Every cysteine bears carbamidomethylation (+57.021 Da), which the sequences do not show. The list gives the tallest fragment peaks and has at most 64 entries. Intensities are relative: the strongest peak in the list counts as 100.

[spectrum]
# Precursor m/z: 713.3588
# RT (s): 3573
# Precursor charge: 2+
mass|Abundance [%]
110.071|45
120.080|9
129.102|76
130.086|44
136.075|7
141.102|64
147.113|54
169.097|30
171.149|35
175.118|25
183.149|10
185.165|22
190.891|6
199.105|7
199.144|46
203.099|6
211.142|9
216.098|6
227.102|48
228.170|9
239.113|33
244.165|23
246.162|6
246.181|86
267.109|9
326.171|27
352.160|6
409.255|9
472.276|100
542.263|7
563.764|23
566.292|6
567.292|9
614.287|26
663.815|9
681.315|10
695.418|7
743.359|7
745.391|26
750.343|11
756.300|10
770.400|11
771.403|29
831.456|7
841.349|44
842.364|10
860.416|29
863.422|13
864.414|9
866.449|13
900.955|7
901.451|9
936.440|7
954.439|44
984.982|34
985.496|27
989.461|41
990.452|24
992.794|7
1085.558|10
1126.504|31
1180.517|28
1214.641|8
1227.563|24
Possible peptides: {"VVTHEDCIPEVK": 0.99}
PTMs: only the fixed ones
Molecular formula: C61H100N16O21S
Calculated mass: 1424.6970 Da
Precursor error: +4.3 ppm
Cleavages seen: 10 of 11
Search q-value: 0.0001
From protein: Inositol 1,4,5-trisphosphate-gated calcium channel ITPR1 (Itpr1, P11881)
Position in protein: 1408-1419
Organism: Mus musculus
Fragment annotation: H immonium at 110.071; y1-H2O at 129.102; y1-NH3 at 130.086; y1 at 147.113; a2 at 171.149; IP-CO internal at 183.149; PE-CO internal at 199.105; b2 at 199.144; IP internal at 211.142; PE internal at 227.102; y2-H2O at 228.170; TH internal at 239.113; y2 at 246.181; HE internal at 267.109; PEV internal at 326.171; y4 at 472.276; y9 2+ at 563.764; b5 at 566.292; y10 2+ at 614.287; y11 2+ at 663.815; b6 at 681.315; y6 at 745.391; b7 at 841.349; y7 at 860.416; b8 at 954.439; y8 at 989.461; y9 at 1126.504; b10 at 1180.517; y10 at 1227.563

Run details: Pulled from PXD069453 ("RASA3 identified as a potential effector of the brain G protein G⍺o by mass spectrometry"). Species of origin: Mus musculus. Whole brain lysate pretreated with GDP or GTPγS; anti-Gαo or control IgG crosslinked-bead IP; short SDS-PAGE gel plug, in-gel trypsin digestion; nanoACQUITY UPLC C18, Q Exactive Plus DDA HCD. The sample: material: whole brain lysate immunoprecipitate; treatment: anti-Gαo IP, GTPγS; dose: 100 µM nucleotide; extract: gel plug in-gel tryptic digest. The protease used was trypsin. Note that the data were acquired on Q Exactive Plus with HCD fragmentation.